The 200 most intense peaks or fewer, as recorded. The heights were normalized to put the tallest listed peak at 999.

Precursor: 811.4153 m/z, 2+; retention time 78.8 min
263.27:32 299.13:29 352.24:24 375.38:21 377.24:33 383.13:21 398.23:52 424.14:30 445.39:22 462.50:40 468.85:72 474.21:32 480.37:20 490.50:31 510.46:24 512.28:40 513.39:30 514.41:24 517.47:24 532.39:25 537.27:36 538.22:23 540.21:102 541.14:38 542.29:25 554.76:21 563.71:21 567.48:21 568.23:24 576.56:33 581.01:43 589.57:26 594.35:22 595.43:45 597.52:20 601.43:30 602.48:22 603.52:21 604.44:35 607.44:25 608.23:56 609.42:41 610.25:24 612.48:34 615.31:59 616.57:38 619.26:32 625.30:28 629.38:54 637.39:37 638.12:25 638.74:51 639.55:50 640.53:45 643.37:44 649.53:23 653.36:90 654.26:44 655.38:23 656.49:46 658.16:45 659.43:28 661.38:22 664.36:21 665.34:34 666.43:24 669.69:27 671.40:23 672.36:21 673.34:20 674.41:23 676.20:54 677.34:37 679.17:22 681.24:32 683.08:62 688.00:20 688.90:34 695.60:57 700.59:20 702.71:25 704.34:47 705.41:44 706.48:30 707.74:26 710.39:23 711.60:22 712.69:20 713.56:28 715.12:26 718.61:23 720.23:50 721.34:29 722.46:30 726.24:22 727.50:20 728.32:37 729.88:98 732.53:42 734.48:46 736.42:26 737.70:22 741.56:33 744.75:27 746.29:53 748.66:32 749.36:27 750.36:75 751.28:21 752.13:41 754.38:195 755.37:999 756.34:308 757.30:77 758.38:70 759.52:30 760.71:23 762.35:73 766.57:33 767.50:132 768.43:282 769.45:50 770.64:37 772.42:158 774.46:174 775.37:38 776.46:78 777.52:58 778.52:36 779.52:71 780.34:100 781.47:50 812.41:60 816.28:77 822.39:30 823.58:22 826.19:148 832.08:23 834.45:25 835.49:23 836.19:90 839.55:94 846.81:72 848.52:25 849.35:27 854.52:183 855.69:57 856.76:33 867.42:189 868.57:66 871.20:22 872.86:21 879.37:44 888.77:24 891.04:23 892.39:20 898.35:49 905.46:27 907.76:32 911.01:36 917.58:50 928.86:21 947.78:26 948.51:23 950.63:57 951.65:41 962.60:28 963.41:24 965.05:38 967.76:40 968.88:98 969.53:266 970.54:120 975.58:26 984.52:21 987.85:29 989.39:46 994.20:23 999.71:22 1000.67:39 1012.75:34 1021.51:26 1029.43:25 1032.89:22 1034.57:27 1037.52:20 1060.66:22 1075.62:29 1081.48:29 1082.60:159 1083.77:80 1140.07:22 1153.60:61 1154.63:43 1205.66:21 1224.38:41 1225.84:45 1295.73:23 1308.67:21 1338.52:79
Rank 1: YYAAAIDVPGPEVTR - 99%
Modifications: none
Monoisotopic mass: 1620.8148 Da
Error: +0.8 ppm
Bond coverage: 9 of 14
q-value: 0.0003
From protein: cyanoalanine nitrilase (CFC21_092939, A0A9R1MUR5)
Observed mass: 1620.816 Da
Peak labels: 299.13 (a2) | 398.23 (b3) | 512.28 (a5) | 540.21 (b5) | 541.14 (b5 isotope) | 601.43 (y5) | 653.36 (b6) | 654.26 (b6 isotope) | 729.88 (y14++) | 750.36 (b7-H2O) | 751.28 (b7-H2O isotope) | 755.37 (y7) | 756.34 (y7 isotope) | 768.43 (b7) | 769.45 (b7 isotope) | 854.52 (y8) | 855.69 (y8 isotope) | 867.42 (b8) | 868.57 (b8 isotope) | 969.53 (y9) | 970.54 (y9 isotope) | 1021.51 (b10) | 1082.60 (y10) | 1083.77 (y10 isotope) | 1153.60 (y11) | 1154.63 (y11 isotope) | 1295.73 (y13)

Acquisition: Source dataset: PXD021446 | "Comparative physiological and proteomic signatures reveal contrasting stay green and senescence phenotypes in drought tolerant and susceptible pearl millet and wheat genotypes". The study covers Triticum aestivum and [Pennisetum] glaucum subsp. monodii. Comparative physiological and proteomic study of drought stress responses in drought-tolerant and susceptible genotypes of pearl millet (843-22B, ICTP8203) and wheat (White Fife, TRI 5630). Roots, leaves and seeds were collected from well-watered control and drought-stressed plants with four biological replicates per condition to define stay-green and senescence proteome signatures. Sample conditions: extract: total protein, SDS-PAGE pre-fractionated, in-gel tryptic digest. The protease here was trypsin. The mass spectrometer used was LTQ Orbitrap Elite, with CID as the fragmentation method. Fragments were measured at unit resolution, so match them within 0.5 m/z.